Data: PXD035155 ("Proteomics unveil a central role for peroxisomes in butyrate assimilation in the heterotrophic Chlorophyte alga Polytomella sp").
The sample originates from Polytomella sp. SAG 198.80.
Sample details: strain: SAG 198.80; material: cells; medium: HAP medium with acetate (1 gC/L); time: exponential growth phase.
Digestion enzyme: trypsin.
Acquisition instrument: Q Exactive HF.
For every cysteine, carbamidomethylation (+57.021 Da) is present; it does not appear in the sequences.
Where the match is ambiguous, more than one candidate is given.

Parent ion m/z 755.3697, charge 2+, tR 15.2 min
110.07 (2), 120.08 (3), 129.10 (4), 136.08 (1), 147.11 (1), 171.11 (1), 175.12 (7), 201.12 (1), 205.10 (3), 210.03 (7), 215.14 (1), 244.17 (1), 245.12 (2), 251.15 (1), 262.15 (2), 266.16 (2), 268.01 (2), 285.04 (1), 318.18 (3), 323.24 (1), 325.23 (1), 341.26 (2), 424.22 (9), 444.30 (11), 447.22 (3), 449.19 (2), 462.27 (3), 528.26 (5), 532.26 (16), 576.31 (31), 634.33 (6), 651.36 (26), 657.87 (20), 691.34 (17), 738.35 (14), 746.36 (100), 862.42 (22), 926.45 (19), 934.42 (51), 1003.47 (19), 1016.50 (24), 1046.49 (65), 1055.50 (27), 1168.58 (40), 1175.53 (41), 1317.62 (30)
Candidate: FGLESERDNSLSR, 0.99
Mass error: +1.9 ppm
Cleavages seen: 9 of 12
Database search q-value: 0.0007
Protein match: RRM domain-containing protein (PPAR00522_LOCUS2162, A0A7S0YE99)
Precursor neutral mass: 1508.725 Da
Residues the ladder does not order: F1-G2, S5-E6, S10-L11
Peak annotations:
110.07 2 unknown
120.08 3 immonium F
129.10 4 unknown
136.08 1 unknown
147.11 1 unknown
171.11 1 internal GL
175.12 7 y1
201.12 1 internal SL
205.10 3 b2
210.03 7 unknown
215.14 1 unknown
244.17 1 unknown
245.12 2 y2-NH3
251.15 1 unknown
262.15 2 y2
266.16 2 unknown
268.01 2 unknown
285.04 1 unknown
318.18 3 b3
323.24 1 unknown
325.23 1 unknown
341.26 2 unknown
424.22 9 y7++
444.30 11 unknown
447.22 3 b4
449.19 2 unknown
462.27 3 y4
528.26 5 unknown
532.26 16 y9++
576.31 31 y5
634.33 6 unknown
651.36 26 unknown
657.87 20 unknown
691.34 17 y6
738.35 14 unknown
746.36 100 p-H2O++
862.42 22 unknown
926.45 19 unknown
934.42 51 b8
1003.47 19 unknown
1016.50 24 unknown
1046.49 65 y9-NH3
1055.50 27 unknown
1168.58 40 unknown
1175.53 41 y10-NH3
1317.62 30 b12-H2O